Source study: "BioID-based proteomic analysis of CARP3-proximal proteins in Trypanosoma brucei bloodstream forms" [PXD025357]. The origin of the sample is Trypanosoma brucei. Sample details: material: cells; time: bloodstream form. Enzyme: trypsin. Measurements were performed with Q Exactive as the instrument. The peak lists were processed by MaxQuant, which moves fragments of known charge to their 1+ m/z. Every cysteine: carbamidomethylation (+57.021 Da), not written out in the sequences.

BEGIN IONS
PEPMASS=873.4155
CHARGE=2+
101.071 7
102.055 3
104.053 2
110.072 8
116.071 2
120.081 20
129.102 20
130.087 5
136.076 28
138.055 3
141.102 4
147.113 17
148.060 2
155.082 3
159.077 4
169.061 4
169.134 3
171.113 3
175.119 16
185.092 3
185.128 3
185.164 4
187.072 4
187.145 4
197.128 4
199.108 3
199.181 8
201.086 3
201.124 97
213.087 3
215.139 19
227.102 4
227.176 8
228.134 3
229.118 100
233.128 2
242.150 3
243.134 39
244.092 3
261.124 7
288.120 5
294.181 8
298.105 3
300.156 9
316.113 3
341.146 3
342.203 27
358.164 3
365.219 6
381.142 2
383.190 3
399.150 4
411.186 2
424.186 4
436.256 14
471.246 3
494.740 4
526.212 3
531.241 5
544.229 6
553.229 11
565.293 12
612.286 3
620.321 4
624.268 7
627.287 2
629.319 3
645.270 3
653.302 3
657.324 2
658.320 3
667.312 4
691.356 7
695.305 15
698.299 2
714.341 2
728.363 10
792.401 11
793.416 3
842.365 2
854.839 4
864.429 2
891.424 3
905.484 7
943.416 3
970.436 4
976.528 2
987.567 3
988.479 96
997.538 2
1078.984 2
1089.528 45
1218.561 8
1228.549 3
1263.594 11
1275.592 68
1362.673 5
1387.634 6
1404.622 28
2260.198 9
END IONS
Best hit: DIIEGETPYYEAAFK
Confidence: confident, 99%
Modifications: none
Molecular formula: C81H116N16O27
Intensity explained: 77%
Cleavages seen: 13 of 14
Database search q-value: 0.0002
From protein: Protein transport protein SEC23 (Tb08.10J17.780, Q580Y6)
Protein positions: 470-484
Precursor neutral mass: 1744.816 Da
Order not shown by the fragments: D1-I2
Marked peaks: 147.113 = y(1)+ | 294.181 = y(2)+ | 365.219 = y(3)+ | 436.256 = y(4)+ | 565.293 = y(5)+ | 728.363 = y(6)+ | 891.424 = y(7)+ | 988.479 = y(8)+ | 494.740 = y(8)++ | 1089.528 = y(9)+ | 1218.561 = y(10)+ | 1275.592 = y(11)+ | 1404.622 = y(12)+ | 229.118 = b(2)+ | 342.203 = b(3)+ | 471.246 = b(4)+ | 129.102 = y(1)-H2O+ | 130.087 = y(1)-NH3+ | 201.124 = a(2)+ | 159.077 = int(EG-CO) | 169.061 = int(EG-H2O) | 171.113 = int(TP-CO) | 187.072 = int(EG) | 199.108 = int(TP) | 199.181 = int(II-CO) | 201.086 = int(EA) | 215.139 = int(IE-CO) | 227.176 = int(II) | 233.128 = int(PY-CO) | 243.134 = int(IE) | 261.124 = int(PY) | 288.120 = int(GET) | 298.105 = int(EGE-H2O) | 300.156 = int(IEG) | 316.113 = int(EGE) | 424.186 = int(PYY) | 553.229 = int(PYYE) | 624.268 = int(PYYEA) | 695.305 = int(PYYEAA) | 102.055 = immonium E | 120.081 = immonium F | 136.076 = immonium Y